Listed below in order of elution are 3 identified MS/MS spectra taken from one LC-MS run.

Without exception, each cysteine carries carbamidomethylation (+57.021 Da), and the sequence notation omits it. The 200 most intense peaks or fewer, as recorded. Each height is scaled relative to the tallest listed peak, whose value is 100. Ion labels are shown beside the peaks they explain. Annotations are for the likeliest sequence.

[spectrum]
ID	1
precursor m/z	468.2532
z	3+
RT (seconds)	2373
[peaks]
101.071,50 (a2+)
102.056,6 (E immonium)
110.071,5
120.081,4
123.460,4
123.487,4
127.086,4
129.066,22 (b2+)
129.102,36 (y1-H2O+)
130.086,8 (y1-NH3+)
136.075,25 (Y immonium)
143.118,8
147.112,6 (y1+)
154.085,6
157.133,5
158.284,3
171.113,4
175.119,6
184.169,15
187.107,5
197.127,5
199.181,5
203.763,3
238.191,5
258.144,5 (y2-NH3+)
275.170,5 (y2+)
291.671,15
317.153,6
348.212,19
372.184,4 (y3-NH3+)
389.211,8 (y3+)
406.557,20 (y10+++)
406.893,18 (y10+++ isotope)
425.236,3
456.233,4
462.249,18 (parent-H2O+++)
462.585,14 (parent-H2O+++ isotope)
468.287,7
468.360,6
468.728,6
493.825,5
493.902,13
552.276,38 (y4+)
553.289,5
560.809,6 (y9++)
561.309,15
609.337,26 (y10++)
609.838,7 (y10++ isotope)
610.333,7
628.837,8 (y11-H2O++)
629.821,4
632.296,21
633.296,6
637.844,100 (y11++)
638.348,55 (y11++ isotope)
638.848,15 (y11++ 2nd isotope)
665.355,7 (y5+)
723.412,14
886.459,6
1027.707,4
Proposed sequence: GAGPGRELIYNQK
ID confidence: 99%
Monoisotopic mass: 1401.7365 Da

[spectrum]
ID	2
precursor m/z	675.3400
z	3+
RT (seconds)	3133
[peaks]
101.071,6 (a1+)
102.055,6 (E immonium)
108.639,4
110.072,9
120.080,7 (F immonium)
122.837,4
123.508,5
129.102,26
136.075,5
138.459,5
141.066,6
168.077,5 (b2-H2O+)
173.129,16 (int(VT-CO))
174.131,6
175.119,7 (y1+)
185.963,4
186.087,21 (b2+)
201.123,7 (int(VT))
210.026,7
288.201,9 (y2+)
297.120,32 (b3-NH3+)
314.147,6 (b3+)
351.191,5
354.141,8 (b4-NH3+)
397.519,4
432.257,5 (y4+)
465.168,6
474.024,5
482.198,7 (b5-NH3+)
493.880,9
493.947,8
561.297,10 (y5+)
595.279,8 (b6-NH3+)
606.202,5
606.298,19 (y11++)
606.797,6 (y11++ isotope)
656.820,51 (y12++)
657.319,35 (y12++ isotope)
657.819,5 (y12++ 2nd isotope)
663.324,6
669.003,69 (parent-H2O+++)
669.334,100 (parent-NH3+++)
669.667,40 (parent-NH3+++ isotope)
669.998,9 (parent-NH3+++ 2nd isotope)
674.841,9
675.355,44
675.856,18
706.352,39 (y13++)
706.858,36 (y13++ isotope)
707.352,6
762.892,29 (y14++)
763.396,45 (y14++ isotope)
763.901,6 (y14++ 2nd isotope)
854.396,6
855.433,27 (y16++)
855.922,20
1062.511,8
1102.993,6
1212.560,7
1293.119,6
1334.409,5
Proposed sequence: QGQGQLVTCSGAFKEGSLR with an M+1 precursor
ID confidence: 90%
Monoisotopic mass: 2021.9953 Da
Source protein: DNA damage-binding protein 1 (DDB1, Q16531)
Protein positions: 370-388

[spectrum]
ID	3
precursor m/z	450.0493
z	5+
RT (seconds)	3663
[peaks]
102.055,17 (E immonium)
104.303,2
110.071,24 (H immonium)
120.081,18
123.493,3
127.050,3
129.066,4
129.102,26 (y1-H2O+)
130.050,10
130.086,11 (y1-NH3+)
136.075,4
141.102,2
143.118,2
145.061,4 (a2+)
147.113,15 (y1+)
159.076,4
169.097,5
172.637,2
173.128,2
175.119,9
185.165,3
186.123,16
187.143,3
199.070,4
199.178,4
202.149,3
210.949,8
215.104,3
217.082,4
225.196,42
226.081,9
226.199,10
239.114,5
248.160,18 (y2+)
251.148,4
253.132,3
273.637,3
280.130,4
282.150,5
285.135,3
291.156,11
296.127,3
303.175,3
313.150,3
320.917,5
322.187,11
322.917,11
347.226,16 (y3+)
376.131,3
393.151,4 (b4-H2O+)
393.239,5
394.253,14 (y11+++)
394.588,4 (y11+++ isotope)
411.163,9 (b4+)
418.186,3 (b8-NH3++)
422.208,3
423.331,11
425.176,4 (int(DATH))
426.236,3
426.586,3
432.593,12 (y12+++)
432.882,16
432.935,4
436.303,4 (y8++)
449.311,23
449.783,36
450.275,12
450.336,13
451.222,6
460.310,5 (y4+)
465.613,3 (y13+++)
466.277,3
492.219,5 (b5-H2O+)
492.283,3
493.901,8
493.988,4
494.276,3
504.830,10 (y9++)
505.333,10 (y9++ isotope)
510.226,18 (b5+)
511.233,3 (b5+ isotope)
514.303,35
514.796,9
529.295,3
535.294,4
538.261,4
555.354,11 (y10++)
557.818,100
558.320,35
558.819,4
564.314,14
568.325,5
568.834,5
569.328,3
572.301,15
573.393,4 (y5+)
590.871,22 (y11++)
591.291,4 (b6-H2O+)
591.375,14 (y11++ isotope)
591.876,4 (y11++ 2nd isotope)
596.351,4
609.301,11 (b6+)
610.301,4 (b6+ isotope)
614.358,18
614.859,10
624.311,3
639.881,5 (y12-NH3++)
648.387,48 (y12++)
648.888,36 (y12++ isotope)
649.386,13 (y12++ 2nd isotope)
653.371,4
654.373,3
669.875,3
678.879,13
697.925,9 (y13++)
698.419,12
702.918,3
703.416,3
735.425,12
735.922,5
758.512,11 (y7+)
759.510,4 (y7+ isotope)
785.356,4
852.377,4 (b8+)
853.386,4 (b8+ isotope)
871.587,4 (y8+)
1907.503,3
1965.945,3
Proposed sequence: DGTHVVENVDATHIGKLIVTK
ID confidence: 98%
Monoisotopic mass: 2245.2066 Da
Source protein: Coagulation factor XIII A chain (F13A1, P00488)
Protein positions: 448-468

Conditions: The sample was sourced from Homo sapiens. Conditions of this sample: clinical group: acute myeloid leukemia; method: Q Exactive LC-MS/MS. The digesting enzyme was trypsin. The data were collected using HCD fragmentation.